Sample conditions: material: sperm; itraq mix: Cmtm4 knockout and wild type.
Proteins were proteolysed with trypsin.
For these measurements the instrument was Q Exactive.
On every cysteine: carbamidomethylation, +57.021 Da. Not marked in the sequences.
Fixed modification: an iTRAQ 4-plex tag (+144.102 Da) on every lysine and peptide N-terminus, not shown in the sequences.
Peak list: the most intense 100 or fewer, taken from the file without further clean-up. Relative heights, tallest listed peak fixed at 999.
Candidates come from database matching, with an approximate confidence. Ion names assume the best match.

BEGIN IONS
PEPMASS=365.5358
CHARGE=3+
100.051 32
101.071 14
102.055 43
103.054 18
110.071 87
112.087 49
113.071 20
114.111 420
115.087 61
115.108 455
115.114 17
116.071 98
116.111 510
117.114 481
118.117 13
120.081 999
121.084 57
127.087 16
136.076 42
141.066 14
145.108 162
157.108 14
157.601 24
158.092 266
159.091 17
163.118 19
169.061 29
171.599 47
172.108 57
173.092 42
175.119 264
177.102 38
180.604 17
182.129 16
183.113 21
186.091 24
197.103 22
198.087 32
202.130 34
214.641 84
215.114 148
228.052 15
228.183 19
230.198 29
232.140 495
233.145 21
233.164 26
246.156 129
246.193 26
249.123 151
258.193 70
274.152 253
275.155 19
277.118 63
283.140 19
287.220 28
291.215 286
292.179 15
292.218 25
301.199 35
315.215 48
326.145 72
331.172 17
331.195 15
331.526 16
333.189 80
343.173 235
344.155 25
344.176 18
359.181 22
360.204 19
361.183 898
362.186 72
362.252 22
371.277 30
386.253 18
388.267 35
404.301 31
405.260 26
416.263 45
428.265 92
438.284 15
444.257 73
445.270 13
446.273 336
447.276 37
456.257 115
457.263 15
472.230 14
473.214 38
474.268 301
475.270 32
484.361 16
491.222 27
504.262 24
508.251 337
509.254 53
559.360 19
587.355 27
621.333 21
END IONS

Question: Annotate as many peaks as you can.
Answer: {"175.12": "y1", "232.14": "y2", "508.25": "y4", "621.33": "y5", "274.15": "b1", "361.18": "b2", "474.27": "b3", "587.36": "b4", "157.11": "y1-H2O", "158.09": "y1-NH3", "215.11": "y2-NH3", "344.16": "y3-NH3", "491.22": "y4-NH3", "343.17": "b2-H2O", "456.26": "b3-H2O", "246.16": "a1", "333.19": "a2", "446.27": "a3", "559.36": "a4", "249.12": "int(FE-CO)", "277.12": "int(FE)", "102.06": "immonium E", "112.09": "immonium R-NH3", "120.08": "immonium F", "145.11": "tag ion", "114.11": "reporter", "115.11": "reporter", "115.11": "reporter", "116.11": "reporter", "117.11": "reporter", "118.12": "reporter M+1", "121.08": "immonium F M+1", "233.15": "y2 M+1", "275.16": "b1 M+1", "344.18": "b2-H2O M+1", "362.19": "b2 M+1", "447.28": "a3 M+1", "457.26": "b3-H2O M+1", "475.27": "b3 M+1", "509.25": "y4 M+1"}

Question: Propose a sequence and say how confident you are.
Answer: ESLLFEGR (99%)

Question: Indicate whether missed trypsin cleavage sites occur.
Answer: No.